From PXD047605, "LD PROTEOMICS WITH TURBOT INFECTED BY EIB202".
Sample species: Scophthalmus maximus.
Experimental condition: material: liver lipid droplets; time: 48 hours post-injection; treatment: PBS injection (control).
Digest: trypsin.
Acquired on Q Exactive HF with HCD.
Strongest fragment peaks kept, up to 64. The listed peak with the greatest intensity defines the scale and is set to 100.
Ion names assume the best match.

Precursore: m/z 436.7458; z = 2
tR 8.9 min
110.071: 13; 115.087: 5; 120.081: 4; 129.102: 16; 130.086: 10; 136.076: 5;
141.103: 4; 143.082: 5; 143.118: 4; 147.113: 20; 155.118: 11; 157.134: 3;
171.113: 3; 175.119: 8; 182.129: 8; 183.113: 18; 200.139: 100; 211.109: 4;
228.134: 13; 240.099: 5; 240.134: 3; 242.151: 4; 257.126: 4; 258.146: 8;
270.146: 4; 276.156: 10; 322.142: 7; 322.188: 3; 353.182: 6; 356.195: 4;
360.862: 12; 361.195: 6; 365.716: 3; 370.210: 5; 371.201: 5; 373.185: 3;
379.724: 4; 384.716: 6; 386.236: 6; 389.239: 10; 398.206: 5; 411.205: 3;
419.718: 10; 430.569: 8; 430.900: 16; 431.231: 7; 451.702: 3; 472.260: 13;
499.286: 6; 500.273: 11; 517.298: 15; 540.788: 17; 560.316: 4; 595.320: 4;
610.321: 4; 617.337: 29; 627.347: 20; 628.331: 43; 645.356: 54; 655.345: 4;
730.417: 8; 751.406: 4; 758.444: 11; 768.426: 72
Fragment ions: 147.113 (y1 +K) | 276.156 (y2 +E) | 389.239 (y3 +L) | 517.298 (y4 +Q) | 645.356 (y5 +Q) | 758.444 (y6 +L) | 379.724 (y6^2) | 228.134 (b2 +NL) | 356.195 (b3 +Q) | 129.102 (y1-H2O) | 130.086 (y1-NH3) | 258.146 (y2-H2O) | 499.286 (y4-H2O) | 500.273 (y4-NH3) | 627.347 (y5-H2O) | 628.331 (y5-NH3) | 211.109 (b2-NH3) | 200.139 (a2) | 242.151 (LQ internal) | 257.126 (QQ internal) | 370.210 (LQQ internal)
Top hit: NLQQLEK
Reliability: firm
Modifications: none
Molecular formula: C37H65N11O13
Monoisotopic mass: 871.4763 Da
Error: +0.8 ppm
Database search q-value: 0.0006
Measured neutral mass: 871.477 Da